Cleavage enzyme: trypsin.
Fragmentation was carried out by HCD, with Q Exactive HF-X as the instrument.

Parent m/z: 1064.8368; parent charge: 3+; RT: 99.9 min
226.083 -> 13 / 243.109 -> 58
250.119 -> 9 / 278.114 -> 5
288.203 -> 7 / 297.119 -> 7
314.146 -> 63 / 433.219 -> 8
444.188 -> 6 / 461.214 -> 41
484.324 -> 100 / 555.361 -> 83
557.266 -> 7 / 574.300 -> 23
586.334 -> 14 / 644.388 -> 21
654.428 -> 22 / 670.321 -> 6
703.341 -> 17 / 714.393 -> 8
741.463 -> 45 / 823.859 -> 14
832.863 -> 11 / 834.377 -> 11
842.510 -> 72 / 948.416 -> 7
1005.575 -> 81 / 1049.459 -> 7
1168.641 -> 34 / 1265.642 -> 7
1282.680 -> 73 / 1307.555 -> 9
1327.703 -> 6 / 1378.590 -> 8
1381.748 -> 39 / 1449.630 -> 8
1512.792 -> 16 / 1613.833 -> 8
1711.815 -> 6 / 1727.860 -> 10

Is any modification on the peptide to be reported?
Yes. The peptide carries the following: oxidation on M16.

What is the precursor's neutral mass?
Result 3191.489 Da; calc: (m/z − 1.00728) × 3.

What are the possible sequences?
1) NQAFIEMNTEEAANTM[Oxidation]VNYYTSVAPVLR (high, 95%)

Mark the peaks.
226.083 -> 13 b2-NH3 / 243.109 -> 58 b2
250.119 -> 9 int(NY-CO) / 278.114 -> 5 int(NY)
288.203 -> 7 y2 / 297.119 -> 7 b3-NH3
314.146 -> 63 b3 / 433.219 -> 8 a4
444.188 -> 6 b4-NH3 / 461.214 -> 41 b4
484.324 -> 100 y4 / 555.361 -> 83 y5
557.266 -> 7 b5-NH3 / 574.300 -> 23 b5
586.334 -> 14 ? / 644.388 -> 21 ?
654.428 -> 22 y6 / 670.321 -> 6 ?
703.341 -> 17 b6 / 714.393 -> 8 ?
741.463 -> 45 y7 / 823.859 -> 14 ?
832.863 -> 11 ? / 834.377 -> 11 b7
842.510 -> 72 y8 / 948.416 -> 7 b8
1005.575 -> 81 y9 / 1049.459 -> 7 ?
1168.641 -> 34 y10 / 1265.642 -> 7 y11-NH3
1282.680 -> 73 y11 / 1307.555 -> 9 b11
1327.703 -> 6 ? / 1378.590 -> 8 b12
1381.748 -> 39 y12 / 1449.630 -> 8 b13
1512.792 -> 16 ? / 1613.833 -> 8 ?
1711.815 -> 6 ? / 1727.860 -> 10 ?

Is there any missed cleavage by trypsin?
No site was missed.